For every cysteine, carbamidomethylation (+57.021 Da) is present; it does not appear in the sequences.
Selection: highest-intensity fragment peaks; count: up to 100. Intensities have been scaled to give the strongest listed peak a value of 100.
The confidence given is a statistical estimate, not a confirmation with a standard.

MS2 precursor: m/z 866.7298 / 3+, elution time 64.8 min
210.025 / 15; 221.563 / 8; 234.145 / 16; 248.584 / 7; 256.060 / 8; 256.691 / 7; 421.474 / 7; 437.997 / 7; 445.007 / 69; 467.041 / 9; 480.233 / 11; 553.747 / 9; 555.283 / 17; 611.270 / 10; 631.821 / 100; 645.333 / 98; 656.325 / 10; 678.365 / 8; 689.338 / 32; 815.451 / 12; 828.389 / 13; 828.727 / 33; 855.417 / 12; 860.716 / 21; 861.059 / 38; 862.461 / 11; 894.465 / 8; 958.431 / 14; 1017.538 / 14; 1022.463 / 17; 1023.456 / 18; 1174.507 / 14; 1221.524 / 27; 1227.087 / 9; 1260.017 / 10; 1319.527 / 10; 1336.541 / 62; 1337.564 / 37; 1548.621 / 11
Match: DRAHPAAEEEDDPDRPIEFSSSK
Assignment confidence: strong, 90%
Modified residues: none
Theoretical neutral mass: 2597.1630 Da
Precursor error: +1.8 ppm
Cleavages seen: 9 of 22
Source protein: Ubiquinol-cytochrome c reductase complex assembly factor 4 (UQCC4, Q4G0I0)
Position in protein: 34-56
Residues the ladder does not order: R2-H4, P5-E10, P13-D14, P16-E18, F19-S21, S22-K23
Annotated peaks:
- y2, 234.145
- y5, 555.283
- y8, 894.465
- y11^2+, 631.821
- y12^2+, 689.338
- y22^3+, 828.389
- b4, 480.233
- b10^2+, 553.747
- b11, 1221.524
- b11^2+, 611.270
- b12, 1336.541
- b14, 1548.621
- b18^2+, 1022.463
- b12-NH3, 1319.527
- b21-NH3^2+, 1174.507
- p-H2O^3+, 860.716
- p-NH3^3+, 861.059
- y22^3+ 13C, 828.727

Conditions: Species in the dataset: Homo sapiens and Mus musculus. Proteins were digested with trypsin. The mass spectrometer was Q Exactive.